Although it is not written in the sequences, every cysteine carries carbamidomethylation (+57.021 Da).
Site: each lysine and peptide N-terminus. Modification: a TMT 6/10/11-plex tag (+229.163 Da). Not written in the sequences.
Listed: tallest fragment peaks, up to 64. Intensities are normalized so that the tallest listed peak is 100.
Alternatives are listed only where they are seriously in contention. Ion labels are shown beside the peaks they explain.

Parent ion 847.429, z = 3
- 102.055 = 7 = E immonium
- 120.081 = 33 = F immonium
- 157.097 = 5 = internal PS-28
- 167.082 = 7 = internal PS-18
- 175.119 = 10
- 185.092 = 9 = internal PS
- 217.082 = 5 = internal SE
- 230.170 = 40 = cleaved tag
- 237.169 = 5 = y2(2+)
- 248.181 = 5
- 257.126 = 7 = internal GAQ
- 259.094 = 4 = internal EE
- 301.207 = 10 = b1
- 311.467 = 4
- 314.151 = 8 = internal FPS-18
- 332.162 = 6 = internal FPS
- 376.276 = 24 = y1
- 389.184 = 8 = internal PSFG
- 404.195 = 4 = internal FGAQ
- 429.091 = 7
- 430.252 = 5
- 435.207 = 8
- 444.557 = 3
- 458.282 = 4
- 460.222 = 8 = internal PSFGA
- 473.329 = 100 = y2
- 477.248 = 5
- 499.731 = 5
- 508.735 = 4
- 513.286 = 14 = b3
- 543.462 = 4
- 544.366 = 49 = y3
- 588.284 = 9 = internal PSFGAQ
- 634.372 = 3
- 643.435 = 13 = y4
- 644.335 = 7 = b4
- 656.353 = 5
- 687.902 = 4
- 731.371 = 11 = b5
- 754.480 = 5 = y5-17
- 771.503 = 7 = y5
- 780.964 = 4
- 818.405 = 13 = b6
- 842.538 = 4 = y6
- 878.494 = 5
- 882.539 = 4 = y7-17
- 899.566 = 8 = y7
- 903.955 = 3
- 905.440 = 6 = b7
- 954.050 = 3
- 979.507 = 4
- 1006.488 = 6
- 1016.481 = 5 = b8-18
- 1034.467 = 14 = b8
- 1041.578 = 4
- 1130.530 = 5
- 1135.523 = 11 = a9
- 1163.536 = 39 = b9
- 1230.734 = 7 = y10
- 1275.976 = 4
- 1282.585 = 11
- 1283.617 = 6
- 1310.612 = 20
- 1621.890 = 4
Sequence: APDMSSSEEFPSFGAQVAPK
Confidence: very high
Could also be: n/a
Elemental formula: C107[13C]8H176N24[15N]2O36S
Intensity explained: 77%
Bonds covered: 16 of 19
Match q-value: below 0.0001
Protein match: Vigilin (Hdlbp, A6JR04)
Protein positions: 1254-1273
Organism: Rattus norvegicus
Measured neutral mass: 2539.265 Da
Residues the ladder does not order: P2-D3, P11-F13

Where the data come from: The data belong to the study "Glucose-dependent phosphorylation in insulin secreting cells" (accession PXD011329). This sample is of Rattus norvegicus origin. Conditions of this sample: strain: INS-1E; material: cell lysate; medium: Krebs-Ringer bicarbonate HEPES buffer; multiplexed conditions: high glucose 16.7 mM and low glucose 2.5 mM at 5, 30 and 60 min. Proteins were cut into peptides with trypsin. The peptides were measured on LTQ Orbitrap Elite.